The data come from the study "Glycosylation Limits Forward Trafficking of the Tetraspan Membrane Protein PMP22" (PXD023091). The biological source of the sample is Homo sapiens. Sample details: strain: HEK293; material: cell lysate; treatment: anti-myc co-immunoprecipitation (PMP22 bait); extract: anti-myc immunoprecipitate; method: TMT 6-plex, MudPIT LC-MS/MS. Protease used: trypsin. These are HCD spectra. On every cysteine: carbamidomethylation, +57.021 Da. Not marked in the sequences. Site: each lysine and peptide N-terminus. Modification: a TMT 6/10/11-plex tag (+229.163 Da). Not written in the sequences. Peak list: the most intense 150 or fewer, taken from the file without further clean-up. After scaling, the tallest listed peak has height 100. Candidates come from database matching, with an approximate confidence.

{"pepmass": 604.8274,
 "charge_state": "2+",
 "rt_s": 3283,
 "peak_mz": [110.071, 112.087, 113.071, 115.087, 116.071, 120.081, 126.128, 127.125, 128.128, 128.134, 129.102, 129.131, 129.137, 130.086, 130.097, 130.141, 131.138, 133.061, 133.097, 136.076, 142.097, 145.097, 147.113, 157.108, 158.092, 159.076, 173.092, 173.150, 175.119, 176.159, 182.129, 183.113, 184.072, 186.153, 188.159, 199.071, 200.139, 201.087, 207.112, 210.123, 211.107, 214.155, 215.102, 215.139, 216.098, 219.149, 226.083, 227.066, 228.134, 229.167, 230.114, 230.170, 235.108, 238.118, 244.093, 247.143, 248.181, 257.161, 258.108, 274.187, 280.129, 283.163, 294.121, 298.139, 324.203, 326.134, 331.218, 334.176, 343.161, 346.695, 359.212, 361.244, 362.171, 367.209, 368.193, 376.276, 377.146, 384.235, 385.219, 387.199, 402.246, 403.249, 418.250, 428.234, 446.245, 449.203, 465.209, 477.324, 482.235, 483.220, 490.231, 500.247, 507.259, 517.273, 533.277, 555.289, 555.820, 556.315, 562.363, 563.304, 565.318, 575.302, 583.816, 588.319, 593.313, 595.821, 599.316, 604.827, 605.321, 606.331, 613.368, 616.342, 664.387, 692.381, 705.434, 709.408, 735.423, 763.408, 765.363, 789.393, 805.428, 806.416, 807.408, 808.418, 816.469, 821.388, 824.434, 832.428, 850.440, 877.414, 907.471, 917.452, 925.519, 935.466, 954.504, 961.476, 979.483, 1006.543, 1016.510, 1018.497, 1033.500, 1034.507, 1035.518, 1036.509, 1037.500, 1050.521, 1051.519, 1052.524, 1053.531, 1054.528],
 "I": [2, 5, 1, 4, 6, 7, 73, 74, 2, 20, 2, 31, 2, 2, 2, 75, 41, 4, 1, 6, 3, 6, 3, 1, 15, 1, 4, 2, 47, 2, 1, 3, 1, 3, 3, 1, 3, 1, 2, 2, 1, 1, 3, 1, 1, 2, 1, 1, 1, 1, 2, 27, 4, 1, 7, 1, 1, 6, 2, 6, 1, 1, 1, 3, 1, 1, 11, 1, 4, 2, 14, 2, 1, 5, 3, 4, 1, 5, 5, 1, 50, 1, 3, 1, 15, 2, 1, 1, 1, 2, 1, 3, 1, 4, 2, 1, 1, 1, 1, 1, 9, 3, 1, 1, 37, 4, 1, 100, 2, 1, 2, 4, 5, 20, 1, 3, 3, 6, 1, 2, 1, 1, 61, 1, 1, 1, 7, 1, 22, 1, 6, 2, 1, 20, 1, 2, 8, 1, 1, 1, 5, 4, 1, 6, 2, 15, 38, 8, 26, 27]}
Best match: ESFVDQVR
Match confidence: 0.99
Molecular formula: C50[13C]4H86N13[15N]O17 | Theoretical neutral mass: 1207.6400 Da | Cleavages seen: 7 of 7 | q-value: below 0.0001 | Protein's organism: Homo sapiens | Measured neutral mass: 1207.640 Da
Peaks accounted for: 604.827 precursor^2; 130.141 reporter; 127.125 reporter; 126.128 reporter; 807.408 b5; 402.246 y3; 175.119 y1; 131.138 reporter; 593.313 b3; 129.131 reporter; 230.170 cleaved tag; 850.440 y7; 692.381 b4; 128.134 reporter; 935.466 b6; 158.092 y1-NH3; 446.245 b2; 359.212 b1; 331.218 a1; 565.318 a3; 120.081 F immonium; 244.093 DQ internal; 257.161 y2-NH3; 907.471 a6; 763.408 y6; 274.187 y2; 664.387 a4; 112.087 R-NH3 immonium; 384.235 y3-H2O; 385.219 y3-NH3; 343.161 VDQ internal; 595.821 precursor-H2O^2; 517.273 y4; 235.108 SF internal; 616.342 y5; 500.247 y4-NH3; 575.302 b3-H2O; 200.139 QV-CO internal; 418.250 a2; 215.102 VD internal; 207.112 SF-CO internal; 917.452 b6-H2O; 129.137 reporter; 449.203 SFVD internal; 789.393 b5-H2O; 128.128 reporter; 219.149 FV-CO internal; 334.176 SFV internal; 832.428 y7-H2O; 157.108 y1-H2O; 247.143 FV internal; 228.134 QV internal; 216.098 DQ-CO internal; 362.171 FVD internal; 428.234 b2-H2O; 808.418 b5 isotope; 403.249 y3 isotope; 599.316 y5-NH3; 490.231 FVDQ internal